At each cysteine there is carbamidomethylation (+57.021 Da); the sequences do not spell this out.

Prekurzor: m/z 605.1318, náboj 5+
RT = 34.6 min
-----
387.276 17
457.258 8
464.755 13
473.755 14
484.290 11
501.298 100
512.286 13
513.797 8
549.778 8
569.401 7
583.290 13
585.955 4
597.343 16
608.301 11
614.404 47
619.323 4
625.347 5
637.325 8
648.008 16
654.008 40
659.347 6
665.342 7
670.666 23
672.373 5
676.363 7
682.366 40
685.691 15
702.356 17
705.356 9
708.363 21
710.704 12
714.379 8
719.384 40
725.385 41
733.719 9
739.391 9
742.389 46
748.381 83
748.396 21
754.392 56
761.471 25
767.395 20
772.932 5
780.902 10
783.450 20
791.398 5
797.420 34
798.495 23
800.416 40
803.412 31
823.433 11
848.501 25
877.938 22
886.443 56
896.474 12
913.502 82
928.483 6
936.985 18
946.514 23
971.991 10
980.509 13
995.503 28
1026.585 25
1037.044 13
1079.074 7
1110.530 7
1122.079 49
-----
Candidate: NSSRPIKYPSEKRDVDSLTSFLNLVR
ID confidence: 90%
Modified residues: none
Chemical formula: C132H217N39O42
Calculated monoisotopic mass: 3020.6043 Da
Matched intensity: 32%
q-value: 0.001
Neutral mass: 3020.623 Da
Order taken from the database: N1-K7, P9-D16, L22-N23, L24-R26
Assigned peaks: y3 = 387.276; b8-H2O^2 = 464.755; b8^2 = 473.755; y4-NH3 = 484.290; y5 = 614.404; b17^3 = 654.008; b19^3 = 725.385; b20^3 = 754.392; y6 = 761.471; b7 = 783.450; b21^3 = 803.412; y7 = 848.501; b16^2 = 936.985; b8 = 946.514; b17-NH3^2 = 971.991; b17^2 = 980.509; b18^2 = 1037.044; b20-H2O^2 = 1122.079

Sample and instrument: The sample is from Arabidopsis thaliana. Digestion protease: trypsin. MS instrument: Q Exactive.